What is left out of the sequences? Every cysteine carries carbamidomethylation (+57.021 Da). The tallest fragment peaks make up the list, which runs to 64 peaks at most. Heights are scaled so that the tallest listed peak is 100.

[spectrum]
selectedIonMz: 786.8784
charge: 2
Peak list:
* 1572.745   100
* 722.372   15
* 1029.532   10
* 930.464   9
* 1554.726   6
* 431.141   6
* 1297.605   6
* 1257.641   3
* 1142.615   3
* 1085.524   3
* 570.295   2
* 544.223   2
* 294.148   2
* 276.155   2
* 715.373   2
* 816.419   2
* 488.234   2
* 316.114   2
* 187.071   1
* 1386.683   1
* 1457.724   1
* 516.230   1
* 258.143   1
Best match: DAEDIVNTARPDEK [0.99]
Formula: C64H105N19O27
Monoisotopic mass: 1571.7427 Da
Source protein: Alpha-actinin-4 (Actn4, P57780)
Residues: 243-256
Species: Mus musculus
Measured neutral mass: 1571.742 Da
Cleavage: one end was not made by the enzyme
Stretches of unproven order: A9-R10, P11-D12, E13-K14
Assigned peaks: b2 at 187.071; y2-H2O at 258.143; y2 at 276.155; b3 at 316.114; b4 at 431.141; y4 at 488.234; a5 at 516.230; b5 at 544.223; y6 at 715.373; y7 at 816.419; y8 at 930.464; y9 at 1029.532; b10 at 1085.524; y10 at 1142.615; y11 at 1257.641; b12 at 1297.605; y12 at 1386.683; y13 at 1457.724; precursor at 1572.745

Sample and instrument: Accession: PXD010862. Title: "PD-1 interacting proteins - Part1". Sample species: Mus musculus. The sample: material: CD4+ effector T cells; extract: Strep-Tactin affinity purification of PD-1 complexes. The protease here was trypsin. Measurements were performed with Orbitrap Fusion Lumos as the instrument. Multiply charged fragments may be listed at their singly charged m/z, since the data were charge-deconvoluted.